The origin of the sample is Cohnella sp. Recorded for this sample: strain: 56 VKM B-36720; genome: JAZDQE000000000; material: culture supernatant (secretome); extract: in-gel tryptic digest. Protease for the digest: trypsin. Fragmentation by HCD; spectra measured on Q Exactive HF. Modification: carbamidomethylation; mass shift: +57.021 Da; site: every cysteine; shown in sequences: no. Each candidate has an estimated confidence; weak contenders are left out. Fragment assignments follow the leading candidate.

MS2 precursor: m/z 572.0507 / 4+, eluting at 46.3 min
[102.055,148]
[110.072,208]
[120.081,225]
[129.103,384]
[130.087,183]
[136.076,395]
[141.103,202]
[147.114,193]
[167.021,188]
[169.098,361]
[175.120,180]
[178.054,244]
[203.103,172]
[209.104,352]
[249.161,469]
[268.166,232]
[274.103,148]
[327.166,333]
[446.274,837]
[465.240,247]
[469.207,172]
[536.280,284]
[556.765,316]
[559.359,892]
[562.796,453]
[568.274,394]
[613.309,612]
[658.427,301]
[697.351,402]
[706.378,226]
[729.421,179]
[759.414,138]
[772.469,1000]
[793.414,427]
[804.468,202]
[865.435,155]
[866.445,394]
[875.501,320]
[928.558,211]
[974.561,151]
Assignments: 147.114 = y1, 536.280 = y4, 706.378 = y6, 793.414 = y7, 209.104 = b2, 556.765 = b11 2+, 613.309 = b12 2+, 697.351 = b14 2+, 465.240 = b14 3+, 129.103 = y1-H2O, 130.087 = y1-NH3, 866.445 = b18-H2O 2+, 268.166 = int(PAV), 102.055 = imm E, 110.072 = imm H
Rank 1: AHASTEGIAHHLPAVSGLLM(+15.99)EK (likely); alternatively AHASTEGIAHHIPAVSGLLM(+15.99)EK (long shot)
The sequence fits with Ile and with Leu.
Likely interfering peptide: ESGVNVIGLTR, 2+, precursor 572.82. Ions: 175.120 = y1, 274.103 = b3, 446.274 = y4, 559.359 = y5, 658.427 = y6, 772.469 = y7, 928.558 = y9